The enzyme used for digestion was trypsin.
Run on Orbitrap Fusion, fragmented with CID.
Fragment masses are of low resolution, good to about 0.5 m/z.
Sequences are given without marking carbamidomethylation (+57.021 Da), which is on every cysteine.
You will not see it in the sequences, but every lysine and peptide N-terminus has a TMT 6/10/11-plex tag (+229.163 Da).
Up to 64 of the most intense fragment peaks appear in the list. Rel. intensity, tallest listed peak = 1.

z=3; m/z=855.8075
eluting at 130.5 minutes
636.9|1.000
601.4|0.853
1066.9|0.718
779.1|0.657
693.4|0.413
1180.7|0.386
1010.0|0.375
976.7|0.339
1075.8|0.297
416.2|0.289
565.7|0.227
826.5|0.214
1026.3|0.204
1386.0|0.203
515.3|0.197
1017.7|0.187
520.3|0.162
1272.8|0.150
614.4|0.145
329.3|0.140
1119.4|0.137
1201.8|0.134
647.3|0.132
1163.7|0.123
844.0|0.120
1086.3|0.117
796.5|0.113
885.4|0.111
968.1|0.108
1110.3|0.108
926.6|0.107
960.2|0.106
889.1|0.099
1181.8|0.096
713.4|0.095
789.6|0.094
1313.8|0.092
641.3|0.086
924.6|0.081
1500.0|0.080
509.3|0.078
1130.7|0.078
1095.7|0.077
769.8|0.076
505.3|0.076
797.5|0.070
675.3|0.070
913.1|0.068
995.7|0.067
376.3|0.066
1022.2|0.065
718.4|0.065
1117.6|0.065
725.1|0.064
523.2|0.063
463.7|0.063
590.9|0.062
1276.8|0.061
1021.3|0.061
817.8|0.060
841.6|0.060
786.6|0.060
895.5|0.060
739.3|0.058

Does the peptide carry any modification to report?
No, none.

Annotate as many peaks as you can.
y3: 329.3
y4: 416.2
y5: 515.3
y12^2: 590.9
b10^2: 601.4
y6: 614.4
b11^2: 636.9
y13^2: 647.3
b12^2: 693.4
y7: 713.4
y15^2: 718.4
b14^2: 779.1
b6: 786.6
y8: 841.6
y9-NH3: 895.5
b18^2: 976.7
b8: 1017.7
b19^2: 1026.3
y11 or b20-H2O^2: 1066.9
b20^2: 1075.8
b21-H2O^2: 1110.3
b21^2: 1119.4
b9: 1130.7
y12-NH3: 1163.7
y12: 1180.7
y12 13C: 1181.8
b10: 1201.8
b11: 1272.8
y13-NH3: 1276.8
b12: 1386.0
b13: 1500.0

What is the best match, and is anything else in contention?
LVAGTDACLAAINGPAQVVVSGPR
Probability: 99%